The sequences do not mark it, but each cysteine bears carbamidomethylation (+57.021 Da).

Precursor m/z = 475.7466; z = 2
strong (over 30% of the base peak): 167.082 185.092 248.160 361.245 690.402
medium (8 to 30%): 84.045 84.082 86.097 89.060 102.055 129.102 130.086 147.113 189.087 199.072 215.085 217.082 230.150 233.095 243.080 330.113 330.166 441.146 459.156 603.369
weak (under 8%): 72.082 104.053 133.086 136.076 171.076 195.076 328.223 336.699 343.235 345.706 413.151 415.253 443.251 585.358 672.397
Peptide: EMSELLTK (0.99)
Modified residues: none; Formula: C40H71N9O15S; Monoisotopic mass: 949.4790 Da; Precursor error: -0.4 ppm; Matched intensity: 67%; Backbone bonds with an ion: 5 of 7; Neutral mass: 949.479 Da
Fragment assignments: 147.113 y1; 248.160 y2; 361.245 y3; 603.369 y5; 690.402 y6; 345.706 y6++; 129.102 y1-H2O; 130.086 y1-NH3; 230.150 y2-H2O; 343.235 y3-H2O; 585.358 y5-H2O; 672.397 y6-H2O; 336.699 y6-H2O++; 243.080 b2-H2O; 330.113 b3-H2O; 459.156 b4-H2O; 102.055 a1; 233.095 a2; 189.087 int(SE-CO); 199.072 int(SE-H2O); 217.082 int(SE); 328.223 int(LLT); 330.166 int(SEL); 443.251 int(SELL); 84.045 imm. E-H2O; 84.082 imm. K-NH3; 86.097 imm. L/I; 104.053 imm. M

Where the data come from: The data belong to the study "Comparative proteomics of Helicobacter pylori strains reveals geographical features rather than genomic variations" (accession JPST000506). Conditions of this sample: organism: Helicobacter pylori. Proteins were proteolysed with trypsin.